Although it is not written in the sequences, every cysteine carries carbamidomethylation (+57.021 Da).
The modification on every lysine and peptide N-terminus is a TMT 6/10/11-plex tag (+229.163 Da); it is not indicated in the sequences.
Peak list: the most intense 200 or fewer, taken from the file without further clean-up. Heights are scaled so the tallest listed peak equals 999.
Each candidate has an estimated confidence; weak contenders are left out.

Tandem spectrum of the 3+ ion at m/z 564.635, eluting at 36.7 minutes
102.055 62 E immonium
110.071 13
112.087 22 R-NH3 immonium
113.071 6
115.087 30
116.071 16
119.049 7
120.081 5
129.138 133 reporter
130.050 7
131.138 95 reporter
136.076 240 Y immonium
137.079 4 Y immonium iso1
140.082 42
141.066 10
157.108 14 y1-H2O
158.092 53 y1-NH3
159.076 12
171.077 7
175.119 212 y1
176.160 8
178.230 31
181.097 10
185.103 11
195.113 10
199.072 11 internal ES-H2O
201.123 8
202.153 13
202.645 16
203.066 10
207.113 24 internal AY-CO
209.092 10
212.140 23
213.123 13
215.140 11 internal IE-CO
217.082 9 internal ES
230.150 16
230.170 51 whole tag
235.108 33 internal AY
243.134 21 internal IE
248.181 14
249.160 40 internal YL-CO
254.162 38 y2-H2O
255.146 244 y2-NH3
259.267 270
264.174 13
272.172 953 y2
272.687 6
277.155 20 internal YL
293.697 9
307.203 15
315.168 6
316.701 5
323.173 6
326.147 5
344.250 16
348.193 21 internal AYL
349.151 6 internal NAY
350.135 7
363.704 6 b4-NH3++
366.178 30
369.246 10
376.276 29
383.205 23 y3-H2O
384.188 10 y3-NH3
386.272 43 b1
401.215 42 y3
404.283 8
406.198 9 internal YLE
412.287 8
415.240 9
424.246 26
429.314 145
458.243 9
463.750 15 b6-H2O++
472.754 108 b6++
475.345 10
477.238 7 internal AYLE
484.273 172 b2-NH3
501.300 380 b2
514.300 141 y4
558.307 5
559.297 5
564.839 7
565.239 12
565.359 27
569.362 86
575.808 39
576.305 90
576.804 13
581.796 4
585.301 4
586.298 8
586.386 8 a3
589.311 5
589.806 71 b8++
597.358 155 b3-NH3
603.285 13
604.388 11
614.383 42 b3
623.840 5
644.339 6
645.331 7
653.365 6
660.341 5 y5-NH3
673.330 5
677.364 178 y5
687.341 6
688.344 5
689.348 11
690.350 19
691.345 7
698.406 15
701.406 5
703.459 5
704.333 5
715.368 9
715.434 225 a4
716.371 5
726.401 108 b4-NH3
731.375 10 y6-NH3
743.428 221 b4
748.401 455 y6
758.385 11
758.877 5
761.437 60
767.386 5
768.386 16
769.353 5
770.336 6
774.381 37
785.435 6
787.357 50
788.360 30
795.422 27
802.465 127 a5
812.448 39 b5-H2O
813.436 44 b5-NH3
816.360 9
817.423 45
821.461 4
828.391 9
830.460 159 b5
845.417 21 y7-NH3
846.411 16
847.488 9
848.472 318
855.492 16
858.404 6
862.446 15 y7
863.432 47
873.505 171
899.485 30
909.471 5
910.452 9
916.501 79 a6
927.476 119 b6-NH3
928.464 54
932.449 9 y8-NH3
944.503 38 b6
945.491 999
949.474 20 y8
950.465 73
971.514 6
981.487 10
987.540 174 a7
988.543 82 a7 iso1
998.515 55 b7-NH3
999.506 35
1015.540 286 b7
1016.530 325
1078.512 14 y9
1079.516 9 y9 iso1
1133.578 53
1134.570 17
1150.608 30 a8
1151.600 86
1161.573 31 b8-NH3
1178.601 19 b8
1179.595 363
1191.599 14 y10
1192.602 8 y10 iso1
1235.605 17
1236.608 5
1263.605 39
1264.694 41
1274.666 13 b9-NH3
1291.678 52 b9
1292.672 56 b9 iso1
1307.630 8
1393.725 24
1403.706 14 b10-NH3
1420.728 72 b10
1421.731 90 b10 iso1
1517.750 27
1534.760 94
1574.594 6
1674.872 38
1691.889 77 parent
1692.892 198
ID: RDIESNAYLEPR
Conf.: confident
PTMs: only the fixed ones
Molecular formula: C70[13C]4H119N20[15N]O24
Intensity explained: 57%
Backbone bonds with an ion: 11 of 11

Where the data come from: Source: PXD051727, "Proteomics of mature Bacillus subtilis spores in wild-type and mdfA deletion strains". Organism of origin: Bacillus subtilis PY79. The sample: strain: PY79; material: mature spores; extract: high pH reversed-phase peptide fraction; fraction: 1. Digested with trypsin. Analysis was carried out on Orbitrap Fusion.